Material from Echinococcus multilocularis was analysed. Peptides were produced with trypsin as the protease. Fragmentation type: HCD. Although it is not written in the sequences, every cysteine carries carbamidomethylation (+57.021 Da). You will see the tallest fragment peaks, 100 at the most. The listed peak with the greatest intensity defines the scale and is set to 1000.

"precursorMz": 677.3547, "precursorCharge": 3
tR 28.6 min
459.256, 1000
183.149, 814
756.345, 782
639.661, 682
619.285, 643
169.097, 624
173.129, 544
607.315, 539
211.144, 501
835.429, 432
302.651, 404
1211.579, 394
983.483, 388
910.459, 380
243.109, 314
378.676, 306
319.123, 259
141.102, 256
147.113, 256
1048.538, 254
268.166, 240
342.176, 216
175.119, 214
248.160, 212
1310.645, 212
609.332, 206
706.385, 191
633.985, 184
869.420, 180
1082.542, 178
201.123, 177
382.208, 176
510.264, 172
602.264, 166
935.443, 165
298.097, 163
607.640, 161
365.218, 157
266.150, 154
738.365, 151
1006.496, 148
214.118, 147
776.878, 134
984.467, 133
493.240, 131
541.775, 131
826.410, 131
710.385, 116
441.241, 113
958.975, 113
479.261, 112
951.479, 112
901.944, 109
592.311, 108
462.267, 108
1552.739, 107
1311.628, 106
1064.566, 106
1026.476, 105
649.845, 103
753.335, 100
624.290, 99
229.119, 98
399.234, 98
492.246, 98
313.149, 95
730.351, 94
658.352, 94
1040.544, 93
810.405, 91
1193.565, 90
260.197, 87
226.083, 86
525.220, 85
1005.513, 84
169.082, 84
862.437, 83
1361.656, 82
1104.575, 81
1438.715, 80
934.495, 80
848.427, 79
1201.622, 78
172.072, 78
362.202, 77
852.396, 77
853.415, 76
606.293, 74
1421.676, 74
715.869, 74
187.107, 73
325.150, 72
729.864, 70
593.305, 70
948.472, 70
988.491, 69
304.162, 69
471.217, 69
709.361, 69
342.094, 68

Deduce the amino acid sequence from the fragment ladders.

The precursor has m/z 677.3547 and charge 3+, which gives a neutral mass of 2029.042 Da.

y ions: C-terminus first, starting mass water plus a proton (19.018):
y1 147.113: +128.095 = K
y2 248.160: +101.047 = T
y3 362.202: +114.042 = N
y4 459.256: +97.054 = P
y5 619.285: +160.029 = C(+57.02)
y6 756.345: +137.060 = H
y7 869.420: +113.075 = L/I
y8 983.483: +114.063 = N
y9 1082.542: +99.059 = V
y10 1211.579: +129.037 = E
y11 1310.645: +99.066 = V
y12 1438.715: +128.070 = Q
y13 1552.739: +114.024 = N
From the final y ion to the full peptide (MH+): 477.31 = a gap that this step does not resolve

What the steps support is <477.31>NQVEVNLHCPNTK; they leave the rest open. Leu and Ile weigh the same, so both are written L.

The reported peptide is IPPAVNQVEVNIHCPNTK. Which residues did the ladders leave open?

477.31: IPPAV, 477.295 by calculation
Whole peptide: calculated 2029.041 Da, measured 2029.042.

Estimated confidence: 99%
Peak identities: 141.102 = PA-CO internal | 147.113 = y1 | 169.097 = PA internal | 183.149 = a2 | 201.123 = VE-CO internal | 211.144 = b2 | 214.118 = VN internal | 229.119 = VE internal | 243.109 = NQ internal | 248.160 = y2 | 266.150 = PPA internal | 268.166 = PAV internal | 298.097 = HC internal | 313.149 = PNT internal | 342.176 = VNQ internal | 362.202 = y3 | 365.218 = PPAV internal | 378.676 = y6++ | 382.208 = PAVN internal | 441.241 = y4-H2O | 459.256 = y4 | 471.217 = NQVE internal | 479.261 = PPAVN internal | 492.246 = y8++ | 510.264 = PAVNQ internal | 525.220 = NIHC internal | 541.775 = y9++ | 602.264 = y5-NH3 | 606.293 = y10++ | 607.315 = PPAVNQ internal | 609.332 = PAVNQV internal | 619.285 = y5 | 639.661 = y17+++ | 706.385 = b13++ | 756.345 = y6 | 776.878 = y13++ | 826.410 = y14++ | 852.396 = y7-NH3 | 853.415 = y15-NH3++ | 869.420 = y7 | 901.944 = y16-NH3++ | 910.459 = y16++ | 958.975 = y17++ | 983.483 = y8 | 1082.542 = y9 | 1193.565 = y10-H2O | 1211.579 = y10 | 1310.645 = y11 | 1421.676 = y12-NH3 | 1438.715 = y12 | 1552.739 = y13